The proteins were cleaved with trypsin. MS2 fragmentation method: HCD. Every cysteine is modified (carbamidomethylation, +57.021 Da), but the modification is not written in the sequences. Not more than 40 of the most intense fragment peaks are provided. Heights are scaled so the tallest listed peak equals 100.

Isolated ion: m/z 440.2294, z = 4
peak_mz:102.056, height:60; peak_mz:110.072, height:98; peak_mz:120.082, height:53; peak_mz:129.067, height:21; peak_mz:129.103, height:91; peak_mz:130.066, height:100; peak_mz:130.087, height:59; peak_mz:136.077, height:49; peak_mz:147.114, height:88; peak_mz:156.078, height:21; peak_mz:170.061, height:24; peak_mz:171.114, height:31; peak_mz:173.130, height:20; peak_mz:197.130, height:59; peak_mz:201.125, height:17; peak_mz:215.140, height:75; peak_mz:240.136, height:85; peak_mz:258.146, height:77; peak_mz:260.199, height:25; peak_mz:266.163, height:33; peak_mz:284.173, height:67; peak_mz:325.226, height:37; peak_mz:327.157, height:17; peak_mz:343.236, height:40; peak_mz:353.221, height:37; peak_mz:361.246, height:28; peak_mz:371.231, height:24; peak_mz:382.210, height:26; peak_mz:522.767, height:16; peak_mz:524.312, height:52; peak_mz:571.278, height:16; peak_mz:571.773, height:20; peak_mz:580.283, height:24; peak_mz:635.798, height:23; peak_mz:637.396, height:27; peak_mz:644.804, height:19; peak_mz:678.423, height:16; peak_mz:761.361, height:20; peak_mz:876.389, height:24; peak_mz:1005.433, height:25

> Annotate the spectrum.
147.114 y1
284.173 y2
522.767 y8^2+
580.283 y9^2+
644.804 y10^2+
171.114 b2
258.146 b3
371.231 b4
129.103 y1-H2O
130.087 y1-NH3
266.163 y2-H2O
571.278 y9-H2O^2+
571.773 y9-NH3^2+
635.798 y10-H2O^2+
240.136 b3-H2O
353.221 b4-H2O
343.236 a4
173.130 internal SL-CO
201.125 internal SL
102.056 immonium E
110.072 immonium H
120.082 immonium F

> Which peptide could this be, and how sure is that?
LGSLVEN[Deamidated]NERVFDHK
Estimated confidence: 95%

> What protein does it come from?
Eukaryotic translation initiation factor 3 subunit C-like protein (EIF3CL, B5ME19), residues 864 to 878; it is shared, with other genes numbering 1.

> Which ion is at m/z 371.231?
The m/z 371.231 peak is b4, meaning the first 4 residues (LGSL), charge 1+.

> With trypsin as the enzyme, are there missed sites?
Yes, 1; the enzyme did not cut after R10.

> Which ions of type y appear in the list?
y1, y2, y8, y9 and y10.